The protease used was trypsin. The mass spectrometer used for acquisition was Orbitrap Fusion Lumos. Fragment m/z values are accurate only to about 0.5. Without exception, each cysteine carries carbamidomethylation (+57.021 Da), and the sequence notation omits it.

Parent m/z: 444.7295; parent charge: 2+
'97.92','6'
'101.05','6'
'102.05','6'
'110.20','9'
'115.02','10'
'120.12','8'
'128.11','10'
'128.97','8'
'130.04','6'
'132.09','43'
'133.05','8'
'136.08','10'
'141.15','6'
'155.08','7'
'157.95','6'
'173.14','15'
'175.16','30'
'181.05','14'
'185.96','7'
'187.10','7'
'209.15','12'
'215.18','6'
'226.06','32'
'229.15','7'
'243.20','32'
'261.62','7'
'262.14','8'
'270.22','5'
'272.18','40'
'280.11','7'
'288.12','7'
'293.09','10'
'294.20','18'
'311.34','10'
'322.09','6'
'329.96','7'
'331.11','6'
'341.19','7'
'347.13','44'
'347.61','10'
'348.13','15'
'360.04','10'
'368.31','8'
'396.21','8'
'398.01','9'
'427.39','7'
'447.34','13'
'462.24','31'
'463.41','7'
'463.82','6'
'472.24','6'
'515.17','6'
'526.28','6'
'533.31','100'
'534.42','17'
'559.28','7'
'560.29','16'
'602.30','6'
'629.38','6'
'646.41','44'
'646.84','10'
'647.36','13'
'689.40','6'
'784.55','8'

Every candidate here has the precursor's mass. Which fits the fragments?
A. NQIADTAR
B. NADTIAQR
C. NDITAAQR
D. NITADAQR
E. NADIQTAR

NQIADTAR, option A. Matched b and y ion counts: 7 for A, 4 for B, 3 for C, 4 for D and 4 for E.

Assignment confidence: 99%
Ion assignments: {"y1": 175.16, "y3": 347.13, "y4": 462.24, "y5": 533.31, "y6": 646.41, "b2": 243.20, "b4": 427.39, "y2-NH3": 229.15, "y6-NH3": 629.38, "b2-NH3": 226.06, "a2": 215.18, "y4 isotope": 463.41, "y5 isotope": 534.42}